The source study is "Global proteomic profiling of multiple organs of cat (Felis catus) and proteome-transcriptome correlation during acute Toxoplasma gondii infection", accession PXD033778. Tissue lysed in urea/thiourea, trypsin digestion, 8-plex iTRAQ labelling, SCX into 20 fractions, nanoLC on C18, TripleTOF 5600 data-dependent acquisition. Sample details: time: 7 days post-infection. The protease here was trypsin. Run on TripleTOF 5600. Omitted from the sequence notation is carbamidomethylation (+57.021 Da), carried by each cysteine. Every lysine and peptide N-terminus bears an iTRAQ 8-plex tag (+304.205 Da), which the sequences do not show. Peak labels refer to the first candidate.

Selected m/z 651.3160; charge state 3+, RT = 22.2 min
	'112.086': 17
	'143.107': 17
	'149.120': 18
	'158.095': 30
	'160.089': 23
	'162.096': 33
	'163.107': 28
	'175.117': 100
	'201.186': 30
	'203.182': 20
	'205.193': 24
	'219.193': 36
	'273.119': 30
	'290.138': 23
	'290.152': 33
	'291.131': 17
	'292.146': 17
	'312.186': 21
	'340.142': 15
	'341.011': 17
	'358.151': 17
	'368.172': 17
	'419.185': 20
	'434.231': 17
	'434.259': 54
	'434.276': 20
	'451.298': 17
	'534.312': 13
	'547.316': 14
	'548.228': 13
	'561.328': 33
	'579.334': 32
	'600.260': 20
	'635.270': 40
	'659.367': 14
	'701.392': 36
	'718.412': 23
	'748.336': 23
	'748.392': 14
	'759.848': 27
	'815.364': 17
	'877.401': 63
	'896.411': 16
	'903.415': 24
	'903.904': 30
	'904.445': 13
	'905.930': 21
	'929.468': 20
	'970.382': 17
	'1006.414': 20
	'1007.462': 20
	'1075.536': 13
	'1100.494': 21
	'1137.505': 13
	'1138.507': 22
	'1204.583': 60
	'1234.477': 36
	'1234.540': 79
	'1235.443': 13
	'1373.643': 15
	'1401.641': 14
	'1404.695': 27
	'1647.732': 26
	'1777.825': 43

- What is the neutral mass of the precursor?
  Neutral mass: 1950.926 Da; formula: (m/z − 1.00728) × 3.

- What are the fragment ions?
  [(175.117, "y1 +R"), (419.185, "y3 +ED"), (548.228, "y4 +E"), (635.270, "y5 +S"), (748.336, "y6 +L"), (877.401, "y7 +E"), (1006.414, "y8 +E"), (1234.540, "y10 +PM"), (759.848, "y12^2 +QR"), (434.259, "b1 +E"), (718.412, "b3 +QR"), (1075.536, "b6 +PME"), (1204.583, "b7 +E"), (1404.695, "b9 +LS"), (1777.825, "b12 +EED"), (158.095, "y1-NH3"), (273.119, "y2-NH3"), (701.392, "b3-NH3"), (929.468, "b5-NH3"), (534.312, "a2"), (112.086, "immonium R-NH3")]

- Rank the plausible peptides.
  - EQRPMEELSEEDR (confidence 0.99)

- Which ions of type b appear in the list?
  b1, b3, b6, b7, b9 and b12.

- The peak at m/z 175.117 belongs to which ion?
  The ion y1 gives the peak at m/z 175.117; it corresponds to the last residue (R), charge 1+.